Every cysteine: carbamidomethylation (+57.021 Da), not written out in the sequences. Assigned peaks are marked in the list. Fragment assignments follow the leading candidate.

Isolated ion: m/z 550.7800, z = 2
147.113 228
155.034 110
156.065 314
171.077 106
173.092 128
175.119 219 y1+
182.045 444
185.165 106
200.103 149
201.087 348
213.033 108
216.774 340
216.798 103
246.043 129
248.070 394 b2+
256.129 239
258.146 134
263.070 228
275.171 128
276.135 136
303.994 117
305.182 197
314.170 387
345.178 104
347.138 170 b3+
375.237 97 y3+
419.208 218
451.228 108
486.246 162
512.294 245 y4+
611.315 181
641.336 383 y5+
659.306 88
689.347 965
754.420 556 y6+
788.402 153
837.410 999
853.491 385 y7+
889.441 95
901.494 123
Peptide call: SCVLEHVTR
Match confidence: 0.99
Modified residues: only the fixed ones
Chemical formula: C45H77N15O15S
Monoisotopic mass: 1099.5444 Da
Precursor mass error: +0.9 ppm
Intensity explained: 25%
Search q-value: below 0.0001
Protein: Pleckstrin homology domain-containing family O member 2 (PLEKHO2, Q32LQ1)
Location: 134-142
Protein's organism: Bos taurus
Observed mass: 1099.545 Da

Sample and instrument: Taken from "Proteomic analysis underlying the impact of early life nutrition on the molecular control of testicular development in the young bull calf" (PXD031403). Taxonomy: Bos taurus. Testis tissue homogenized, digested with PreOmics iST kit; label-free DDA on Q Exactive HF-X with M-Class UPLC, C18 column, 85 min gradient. Conditions of this sample: material: testes parenchyma. The digestion used trypsin. How were the ions fragmented? By HCD.